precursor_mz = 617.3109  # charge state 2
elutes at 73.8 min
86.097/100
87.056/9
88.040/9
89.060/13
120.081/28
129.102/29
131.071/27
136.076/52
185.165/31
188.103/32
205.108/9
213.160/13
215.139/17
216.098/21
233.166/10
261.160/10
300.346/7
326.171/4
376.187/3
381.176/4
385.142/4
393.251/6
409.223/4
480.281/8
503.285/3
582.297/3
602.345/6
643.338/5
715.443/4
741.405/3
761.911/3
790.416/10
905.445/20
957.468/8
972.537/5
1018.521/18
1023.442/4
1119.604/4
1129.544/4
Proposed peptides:
#1 NTLDFYSFVK (prob. 0.99)
Molecular formula: C59H84N12O17
Theoretical neutral mass: 1232.6077 Da
Intensity explained: 67%
Bonds covered: 6 of 9
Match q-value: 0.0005
Precursor neutral mass: 1232.607 Da
Stretches of unproven order: N1-T2, F8-K10
Peak labels:
| m/z | ion |
|---|---|
| 393.251 | y3 |
| 480.281 | y4 |
| 643.338 | y5 |
| 790.416 | y6 |
| 905.445 | y7 |
| 1018.521 | y8 |
| 216.098 | b2 |
| 129.102 | y1-H2O |
| 87.056 | a1 |
| 188.103 | a2 |
| 215.139 | internal TL |
| 376.187 | internal LDF |
| 86.097 | imm. L/I |
| 88.040 | imm. D |
| 120.081 | imm. F |
| 136.076 | imm. Y |

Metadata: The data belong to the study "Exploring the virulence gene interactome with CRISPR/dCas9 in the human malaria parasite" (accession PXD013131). Species: Plasmodium falciparum 3D7. Experimental condition: strain: 3D7. The proteins underwent trypsin digestion. Spectra were recorded on Q Exactive HF-X using HCD fragmentation.